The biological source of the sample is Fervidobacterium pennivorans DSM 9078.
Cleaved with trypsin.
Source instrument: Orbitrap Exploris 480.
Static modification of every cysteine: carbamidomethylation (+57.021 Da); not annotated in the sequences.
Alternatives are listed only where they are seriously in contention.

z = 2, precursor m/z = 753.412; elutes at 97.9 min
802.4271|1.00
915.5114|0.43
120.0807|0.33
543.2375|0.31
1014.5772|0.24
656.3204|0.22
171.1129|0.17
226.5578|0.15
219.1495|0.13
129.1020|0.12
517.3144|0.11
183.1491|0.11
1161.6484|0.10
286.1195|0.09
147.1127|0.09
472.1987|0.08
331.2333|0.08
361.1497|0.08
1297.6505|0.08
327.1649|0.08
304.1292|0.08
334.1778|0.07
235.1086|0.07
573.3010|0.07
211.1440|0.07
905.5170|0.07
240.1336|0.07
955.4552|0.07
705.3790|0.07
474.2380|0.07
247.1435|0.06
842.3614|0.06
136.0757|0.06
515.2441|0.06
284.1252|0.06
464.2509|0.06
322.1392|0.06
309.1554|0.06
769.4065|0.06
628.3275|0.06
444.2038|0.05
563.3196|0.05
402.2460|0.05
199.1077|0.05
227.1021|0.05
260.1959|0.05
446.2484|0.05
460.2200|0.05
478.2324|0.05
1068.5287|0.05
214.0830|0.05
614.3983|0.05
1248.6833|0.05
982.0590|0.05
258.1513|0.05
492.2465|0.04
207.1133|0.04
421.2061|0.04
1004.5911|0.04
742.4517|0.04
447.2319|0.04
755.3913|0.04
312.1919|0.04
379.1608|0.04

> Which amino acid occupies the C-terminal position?
K, that is, lysine.

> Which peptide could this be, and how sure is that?
LGSSFVLPGMWAIK (confidence 99%)

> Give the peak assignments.
- 802.4271: y7
- 915.5114: y8
- 120.0807: immonium F
- 543.2375: int PGMWA
- 1014.5772: y9
- 656.3204: int PGMWAI
- 171.1129: b2
- 219.1495: int FV-CO
- 129.1020: y1-H2O
- 517.3144: y4
- 183.1491: int LP-CO
- 1161.6484: y10
- 286.1195: int PGM
- 147.1127: y1
- 472.1987: int PGMW
- 331.2333: y3
- 327.1649: b4-H2O
- 304.1292: int SSF-H2O
- 334.1778: int SFV
- 235.1086: int SF
- 573.3010: b6-H2O
- 211.1440: int LP
- 240.1336: b3-H2O
- 705.3790: y6
- 474.2380: b5-H2O
- 247.1435: int FV
- 464.2509: a5
- 322.1392: int SSF
- 260.1959: y2
- 1248.6833: y11
- 492.2465: b5
- 207.1133: int SF-CO
- 421.2061: int SSFV
- 379.1608: int GSSF